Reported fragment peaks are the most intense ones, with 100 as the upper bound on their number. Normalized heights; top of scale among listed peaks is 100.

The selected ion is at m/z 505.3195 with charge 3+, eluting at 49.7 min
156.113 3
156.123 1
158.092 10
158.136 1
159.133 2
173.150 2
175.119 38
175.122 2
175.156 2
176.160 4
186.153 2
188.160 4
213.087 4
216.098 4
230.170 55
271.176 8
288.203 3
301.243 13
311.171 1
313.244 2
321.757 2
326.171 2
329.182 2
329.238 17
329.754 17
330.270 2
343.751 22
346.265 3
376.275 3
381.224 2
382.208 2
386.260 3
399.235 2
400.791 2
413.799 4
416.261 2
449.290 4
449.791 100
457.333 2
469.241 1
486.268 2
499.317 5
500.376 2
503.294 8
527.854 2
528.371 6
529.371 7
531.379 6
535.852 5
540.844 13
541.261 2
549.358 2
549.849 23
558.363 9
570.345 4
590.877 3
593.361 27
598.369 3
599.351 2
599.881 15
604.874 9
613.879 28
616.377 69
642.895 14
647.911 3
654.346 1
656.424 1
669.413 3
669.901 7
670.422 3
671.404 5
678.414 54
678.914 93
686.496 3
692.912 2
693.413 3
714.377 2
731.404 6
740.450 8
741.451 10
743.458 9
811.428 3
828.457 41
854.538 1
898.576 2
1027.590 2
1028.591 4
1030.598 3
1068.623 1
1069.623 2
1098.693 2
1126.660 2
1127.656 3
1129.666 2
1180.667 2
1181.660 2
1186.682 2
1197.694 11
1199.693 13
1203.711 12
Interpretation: (+229.16)-VK(+229.16)PDISQLR [0.99]
Molecular formula: C62[13C]8H122N16[15N]2O18
Calculated monoisotopic mass: 1512.9394 Da
Error: -1.8 ppm
Intensity explained: 58%
Cleavages seen: 8 of 8
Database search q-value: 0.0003
Precursor neutral mass: 1512.937 Da
Fragment annotation: 158.092 y1-NH3, 175.119 y1, 213.087 internal PD, 216.098 internal SQ, 230.170 whole tag, 271.176 y2-NH3, 288.203 y2, 301.243 a1, 311.171 internal ISQ-H2O, 326.171 internal PDI, 329.182 internal ISQ, 329.238 b1, 343.751 b2^2, 399.235 y3-NH3, 416.261 y3, 449.791 b4^2, 486.268 y4-NH3, 499.317 p-H2O^3, 503.294 y4, 540.844 b6-H2O^2, 541.261 internal PDISQ, 549.849 b6^2, 570.345 internal K(+229.16)PD, 593.361 y8^2, 598.369 y5-H2O, 599.351 y5-NH3, 604.874 b7-H2O^2, 613.879 b7^2, 616.377 y5, 654.346 internal PDISQL, 670.422 b8^2, 686.496 b2, 714.377 y6-NH3, 731.404 y6, 811.428 y7-NH3, 828.457 y7, 898.576 b4, 1098.693 b6

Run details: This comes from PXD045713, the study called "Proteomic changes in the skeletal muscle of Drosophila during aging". The sample originates from Drosophila melanogaster. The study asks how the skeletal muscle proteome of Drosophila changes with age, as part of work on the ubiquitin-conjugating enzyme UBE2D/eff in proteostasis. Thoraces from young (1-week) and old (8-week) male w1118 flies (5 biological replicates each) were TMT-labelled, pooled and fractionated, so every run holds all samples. Digestion was done with trypsin. Measured on Orbitrap Fusion (HCD).